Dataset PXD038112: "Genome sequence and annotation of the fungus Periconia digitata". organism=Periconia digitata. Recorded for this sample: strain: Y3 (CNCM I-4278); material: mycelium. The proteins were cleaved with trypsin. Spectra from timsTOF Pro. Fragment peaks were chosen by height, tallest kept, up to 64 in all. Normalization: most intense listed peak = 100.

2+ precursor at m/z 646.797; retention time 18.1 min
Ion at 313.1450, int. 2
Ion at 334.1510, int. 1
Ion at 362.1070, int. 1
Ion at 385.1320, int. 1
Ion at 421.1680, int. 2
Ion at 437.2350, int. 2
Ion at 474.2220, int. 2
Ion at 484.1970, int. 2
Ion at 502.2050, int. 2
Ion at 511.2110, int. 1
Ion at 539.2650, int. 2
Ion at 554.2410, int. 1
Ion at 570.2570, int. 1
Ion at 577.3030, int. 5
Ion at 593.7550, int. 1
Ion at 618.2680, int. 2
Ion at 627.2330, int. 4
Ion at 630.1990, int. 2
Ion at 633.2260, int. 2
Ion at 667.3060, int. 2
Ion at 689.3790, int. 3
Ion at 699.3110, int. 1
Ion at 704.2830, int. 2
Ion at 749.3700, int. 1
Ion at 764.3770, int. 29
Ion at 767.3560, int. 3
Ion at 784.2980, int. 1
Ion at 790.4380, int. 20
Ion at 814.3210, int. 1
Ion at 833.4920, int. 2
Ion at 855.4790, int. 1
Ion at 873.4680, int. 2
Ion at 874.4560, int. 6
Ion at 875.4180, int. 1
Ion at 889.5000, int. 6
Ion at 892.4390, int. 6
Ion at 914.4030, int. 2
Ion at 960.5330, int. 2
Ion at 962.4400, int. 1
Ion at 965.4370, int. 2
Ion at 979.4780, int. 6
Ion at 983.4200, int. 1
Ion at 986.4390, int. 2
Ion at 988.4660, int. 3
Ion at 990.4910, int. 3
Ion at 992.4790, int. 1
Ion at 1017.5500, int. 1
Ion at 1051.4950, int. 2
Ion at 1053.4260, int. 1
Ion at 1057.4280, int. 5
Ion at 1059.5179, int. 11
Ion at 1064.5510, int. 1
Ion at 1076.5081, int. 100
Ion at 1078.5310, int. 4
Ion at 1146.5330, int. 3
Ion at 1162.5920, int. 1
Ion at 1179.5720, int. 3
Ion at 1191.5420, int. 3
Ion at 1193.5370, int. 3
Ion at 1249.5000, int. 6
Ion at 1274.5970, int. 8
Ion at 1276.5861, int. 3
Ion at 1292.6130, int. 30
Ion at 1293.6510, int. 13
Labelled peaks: y4+ 554.2410, y6+ +PL 764.3770, y7+ +Q 892.4390, y8+ +S 979.4780, y9+ +P 1076.5081, y10+ +D 1191.5420, b9+ 983.4200, y7-NH3+ 875.4180, y8-NH3+ 962.4400, b5-H2O+ 511.2110, int(PLDEY) 618.2680
Sequence: TDPSQPLDEYK, 99%
Elemental formula: C56H85N13O22
Monoisotopic mass: 1291.5932 Da
Backbone bonds with an ion: 7 of 10
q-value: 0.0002
Species: Periconia digitata
Neutral mass: 1291.579 Da
Another precursor seems to contribute: ESDAVTINSVTR, 2+, precursor 646.33. Ions: y7+ 790.4380, y8+ 889.5000, y9+ 960.5330, y11+ 1162.5920